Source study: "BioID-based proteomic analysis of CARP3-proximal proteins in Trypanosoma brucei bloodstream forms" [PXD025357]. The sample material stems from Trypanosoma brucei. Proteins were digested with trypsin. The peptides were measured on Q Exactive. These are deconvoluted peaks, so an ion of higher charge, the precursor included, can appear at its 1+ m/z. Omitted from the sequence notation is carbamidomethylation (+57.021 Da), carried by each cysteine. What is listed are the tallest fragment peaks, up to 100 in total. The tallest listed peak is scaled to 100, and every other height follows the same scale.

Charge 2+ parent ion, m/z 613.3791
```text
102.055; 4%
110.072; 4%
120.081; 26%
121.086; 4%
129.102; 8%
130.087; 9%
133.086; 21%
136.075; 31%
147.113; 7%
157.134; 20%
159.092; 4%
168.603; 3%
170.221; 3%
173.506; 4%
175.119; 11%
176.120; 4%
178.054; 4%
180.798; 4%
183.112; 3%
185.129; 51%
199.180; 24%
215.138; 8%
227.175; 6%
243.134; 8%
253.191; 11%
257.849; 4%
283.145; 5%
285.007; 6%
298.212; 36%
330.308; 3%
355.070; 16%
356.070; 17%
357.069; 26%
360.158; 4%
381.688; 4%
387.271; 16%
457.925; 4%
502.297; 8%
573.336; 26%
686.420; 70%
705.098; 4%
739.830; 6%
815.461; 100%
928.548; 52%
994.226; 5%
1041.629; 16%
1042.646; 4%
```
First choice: LALLELADVIR, probability 0.99
Chemical formula: C56H100N14O16
Theoretical neutral mass: 1224.7442 Da
Bond coverage: 8 of 10
Source protein: PDZ domain-containing protein (Tb10.389.1560, Q389C5)
Fragment annotation: 815.46 = y7, 686.42 = y6, 928.55 = y8, 185.13 = b2, 298.21 = b3, 573.34 = y5, 199.18 = int(LL-CO), 157.13 = a2, 387.27 = y3, 1041.63 = y9, 175.12 = y1, 502.30 = y4, 215.14 = int(LE-CO), 243.13 = int(LE), 227.18 = int(LL), 102.06 = Imm-E